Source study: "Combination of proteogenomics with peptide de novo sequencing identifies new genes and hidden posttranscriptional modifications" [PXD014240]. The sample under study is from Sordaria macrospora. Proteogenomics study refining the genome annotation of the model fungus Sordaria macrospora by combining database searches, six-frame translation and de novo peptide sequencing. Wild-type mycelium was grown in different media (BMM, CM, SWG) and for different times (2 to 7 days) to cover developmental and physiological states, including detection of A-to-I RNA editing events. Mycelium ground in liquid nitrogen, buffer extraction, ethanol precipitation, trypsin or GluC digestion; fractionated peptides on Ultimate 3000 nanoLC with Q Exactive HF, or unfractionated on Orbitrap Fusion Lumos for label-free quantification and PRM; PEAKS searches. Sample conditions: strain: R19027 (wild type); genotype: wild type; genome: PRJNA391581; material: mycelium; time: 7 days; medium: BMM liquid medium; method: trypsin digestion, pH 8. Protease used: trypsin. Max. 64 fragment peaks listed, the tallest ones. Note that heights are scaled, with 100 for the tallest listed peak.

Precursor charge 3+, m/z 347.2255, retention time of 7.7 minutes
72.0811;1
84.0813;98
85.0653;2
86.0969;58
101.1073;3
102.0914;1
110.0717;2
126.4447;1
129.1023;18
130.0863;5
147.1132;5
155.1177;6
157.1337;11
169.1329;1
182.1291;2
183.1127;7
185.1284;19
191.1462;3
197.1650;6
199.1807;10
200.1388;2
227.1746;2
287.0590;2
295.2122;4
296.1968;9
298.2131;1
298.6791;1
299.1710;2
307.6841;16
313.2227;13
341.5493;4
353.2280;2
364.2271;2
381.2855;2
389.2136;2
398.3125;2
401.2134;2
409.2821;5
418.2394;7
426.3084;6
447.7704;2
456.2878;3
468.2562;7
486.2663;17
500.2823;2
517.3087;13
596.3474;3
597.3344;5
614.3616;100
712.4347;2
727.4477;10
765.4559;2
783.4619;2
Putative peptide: KALIPVRDK, probability 0.99
Elemental formula: C47H86N14O12
Theoretical neutral mass: 1038.6550 Da
Mass error: -0.3 ppm
Bonds covered: 7 of 8
From protein: Ubiquitin carboxyl-terminal hydrolase (SMACR_06800, A0A8S8ZPZ3)
Protein's organism: Sordaria macrospora
Neutral mass: 1038.655 Da
Peak assignments:
72.08	immonium V
84.08	immonium K-NH3
86.10	immonium L/I
101.11	a1
129.10	y1-H2O
130.09	y1-NH3
147.11	y1
157.13	int(AL-CO)
182.13	b2-H2O
183.11	b2-NH3
185.13	int(AL)
199.18	int(LI-CO)
200.14	b2
227.17	int(LI)
295.21	b3-H2O
296.20	b3-NH3
298.21	int(ALI)
298.68	y5-H2O²⁺
299.17	y5-NH3²⁺
307.68	y5²⁺
313.22	b3
341.55	parent-NH3³⁺
353.23	int(PVR)
364.23	y6²⁺
398.31	a4
401.21	y3-NH3
409.28	b4-NH3
418.24	y3
426.31	b4
447.77	y8-NH3²⁺
456.29	y8²⁺
468.26	int(PVRD)
500.28	y4-NH3
517.31	y4
596.35	y5-H2O
597.33	y5-NH3
614.36	y5
727.45	y6